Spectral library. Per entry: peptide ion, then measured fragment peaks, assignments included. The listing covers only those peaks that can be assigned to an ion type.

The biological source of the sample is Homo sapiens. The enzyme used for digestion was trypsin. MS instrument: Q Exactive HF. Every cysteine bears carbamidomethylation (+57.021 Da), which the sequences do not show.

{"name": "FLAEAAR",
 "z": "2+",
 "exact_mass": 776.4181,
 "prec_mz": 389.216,
 "peak_list": [[120.081, 9999, "Imm-F"], [158.093, 622, "y(1)-NH3"], [173.092, 214, "internal AE-CO"], [175.119, 2121, "y(1)"], [201.087, 324, "internal AE"], [229.129, 265, "y(2)-NH3"], [233.165, 3830, "a(2)"], [261.159, 526, "b(2)"], [272.124, 245, "internal AEA"], [300.166, 299, "y(3)-NH3"], [317.194, 1431, "y(3)"], [446.233, 986, "y(4)"], [517.273, 6586, "y(5)"], [630.361, 1301, "y(6)"]]}
Assignment confidence: 98%

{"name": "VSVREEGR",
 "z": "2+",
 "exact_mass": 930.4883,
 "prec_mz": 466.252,
 "peak_list": [[102.055, 1395, "Imm-E"], [112.087, 1238, "Imm-R-NH3"], [158.092, 1612, "y(1)-NH3"], [159.113, 3455, "a(2)"], [169.097, 949, "b(2)-H2O"], [175.120, 9999, "y(1)"], [187.107, 3188, "b(2)"], [232.140, 7610, "y(2)"], [361.184, 1148, "y(3)"], [442.277, 1023, "b(4)"], [457.250, 5936, "parent-H2O(2+)"], [457.741, 1147, "parent-NH3(2+)"], [472.207, 1440, "y(4)-H2O"], [490.224, 1171, "y(4)"], [629.302, 1400, "y(5)-NH3"], [672.362, 1591, "a(6)"], [700.351, 3071, "b(6)"], [728.373, 4311, "y(6)-NH3"], [815.402, 7875, "y(7)-NH3"]]}
Assignment confidence: 99%

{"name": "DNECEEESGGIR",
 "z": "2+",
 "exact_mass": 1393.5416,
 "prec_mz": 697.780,
 "peak_list": [[175.120, 3486, "y(1)"], [230.076, 3556, "b(2)"], [489.278, 4768, "y(5)"], [747.363, 9999, "y(7)"], [876.398, 4057, "y(8)"], [1036.429, 4404, "y(9)"]]}
Assignment confidence: 99%

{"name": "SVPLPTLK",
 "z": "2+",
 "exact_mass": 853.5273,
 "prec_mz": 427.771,
 "peak_list": [[129.103, 1559, "y(1)-H2O"], [130.087, 337, "y(1)-NH3"], [147.113, 524, "y(1)"], [159.113, 9999, "a(2)"], [181.097, 438, "internal PT-H2O"], [183.149, 3867, "internal PL-CO"], [187.107, 1577, "b(2)"], [199.107, 611, "internal PT"], [211.144, 1631, "internal PL"], [260.195, 1440, "y(2)"], [334.720, 765, "y(6)(2+)"], [361.241, 419, "y(3)"], [409.244, 429, "internal PLPT"], [440.281, 518, "y(4)-H2O"], [458.297, 7026, "y(4)"], [571.379, 580, "y(5)"], [668.434, 1938, "y(6)"]]}
Assignment confidence: 99%